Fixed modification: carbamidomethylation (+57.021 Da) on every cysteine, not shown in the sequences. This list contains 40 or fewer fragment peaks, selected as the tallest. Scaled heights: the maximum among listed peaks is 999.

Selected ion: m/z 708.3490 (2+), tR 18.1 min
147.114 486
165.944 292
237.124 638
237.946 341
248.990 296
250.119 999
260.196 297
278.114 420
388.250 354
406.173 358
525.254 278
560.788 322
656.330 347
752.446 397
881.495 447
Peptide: NYQEEHNIQIK
Chance of being right: 99%
Calculated mass: 1414.6841 Da; Error: -0.5 ppm; Explained intensity: 65%; Bond coverage: 7 of 10
Peaks accounted for:
147.114 486 y1
165.944 292 none
237.124 638 none
237.946 341 none
248.990 296 none
250.119 999 a2
260.196 297 y2
278.114 420 b2
388.250 354 y3
406.173 358 b3
525.254 278 none
560.788 322 y9-H2O++
656.330 347 none
752.446 397 y6
881.495 447 y7

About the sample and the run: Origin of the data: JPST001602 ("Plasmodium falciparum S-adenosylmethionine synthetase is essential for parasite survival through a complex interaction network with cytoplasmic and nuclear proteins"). Experimental condition: organism: Plasmodium falciparum; strain: NF54; extract: streptavidin pull-down of biotinylated proteins; method: nanoLC-MS/MS Orbitrap Exploris 480 DDA positive mode. Proteins were subjected to digestion with trypsin. Ion dissociation was performed by HCD.